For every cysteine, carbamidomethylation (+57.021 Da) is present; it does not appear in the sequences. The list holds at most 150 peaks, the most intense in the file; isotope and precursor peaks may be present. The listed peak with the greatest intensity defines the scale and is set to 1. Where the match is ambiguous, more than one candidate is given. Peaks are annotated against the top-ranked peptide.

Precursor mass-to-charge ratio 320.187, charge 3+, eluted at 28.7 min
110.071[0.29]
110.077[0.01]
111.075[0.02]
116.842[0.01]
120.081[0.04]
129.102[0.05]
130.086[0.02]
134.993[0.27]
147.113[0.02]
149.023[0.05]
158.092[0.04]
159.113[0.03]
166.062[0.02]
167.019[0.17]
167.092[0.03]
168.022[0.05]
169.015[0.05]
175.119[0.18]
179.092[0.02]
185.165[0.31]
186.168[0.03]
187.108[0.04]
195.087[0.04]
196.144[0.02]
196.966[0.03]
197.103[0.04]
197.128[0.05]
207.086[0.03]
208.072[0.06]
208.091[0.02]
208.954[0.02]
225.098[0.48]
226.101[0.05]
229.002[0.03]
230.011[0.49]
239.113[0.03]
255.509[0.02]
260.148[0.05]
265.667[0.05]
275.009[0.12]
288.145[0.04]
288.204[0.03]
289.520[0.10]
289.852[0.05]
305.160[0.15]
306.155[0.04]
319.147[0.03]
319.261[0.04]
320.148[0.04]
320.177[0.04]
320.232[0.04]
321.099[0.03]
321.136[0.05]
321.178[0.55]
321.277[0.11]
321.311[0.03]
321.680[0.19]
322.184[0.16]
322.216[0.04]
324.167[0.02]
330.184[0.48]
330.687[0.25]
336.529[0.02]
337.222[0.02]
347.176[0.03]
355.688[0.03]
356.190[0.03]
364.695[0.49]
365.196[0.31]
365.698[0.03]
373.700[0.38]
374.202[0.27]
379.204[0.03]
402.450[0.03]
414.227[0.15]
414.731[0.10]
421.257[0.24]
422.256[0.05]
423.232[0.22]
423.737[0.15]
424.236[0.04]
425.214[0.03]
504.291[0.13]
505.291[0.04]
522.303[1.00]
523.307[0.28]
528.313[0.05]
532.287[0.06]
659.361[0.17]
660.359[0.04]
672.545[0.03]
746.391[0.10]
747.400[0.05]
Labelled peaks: H immonium at 110.07; H immonium M+1 at 111.08; F immonium at 120.08; y1-17 at 158.09; VS-28 internal at 159.11; y1 at 175.12; a2 at 185.17; a2 M+1 at 186.17; VS internal at 187.11; SH-28 internal at 197.10; SH-18 internal at 207.09; SH internal at 225.10; SH internal M+1 at 226.10; HT internal at 239.11; y2-17 at 305.16; VSH-18 internal at 306.16; VSH internal at 324.17; y5^2 at 330.18; y5^2 M+1 at 330.69; y6-18^2 at 364.70; y6-18^2 M+1 at 365.20; y6-18^2 M+2 at 365.70; y6^2 at 373.70; y6^2 M+1 at 374.20; y7-18^2 at 414.23; y7-18^2 M+1 at 414.73; y3 at 421.26; y3 M+1 at 422.26; y7^2 at 423.23; y7^2 M+1 at 423.74; y7^2 M+2 at 424.24; VSHT internal at 425.21; y4-18 at 504.29; y4-18 M+1 at 505.29; y4 at 522.30; y4 M+1 at 523.31; y5 at 659.36; y5 M+1 at 660.36; y6 at 746.39; y6 M+1 at 747.40
Best candidate: LVSHTVFR, probability 0.99
Modifications: none; Chemical formula: C44H71N13O11; Monoisotopic mass: 957.5396 Da; Matched intensity: 65%; Bonds covered: 6 of 7; Species: Homo sapiens; Order not shown by the fragments: V6-F7

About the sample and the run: The specimen is from Homo sapiens. Fragmented by HCD.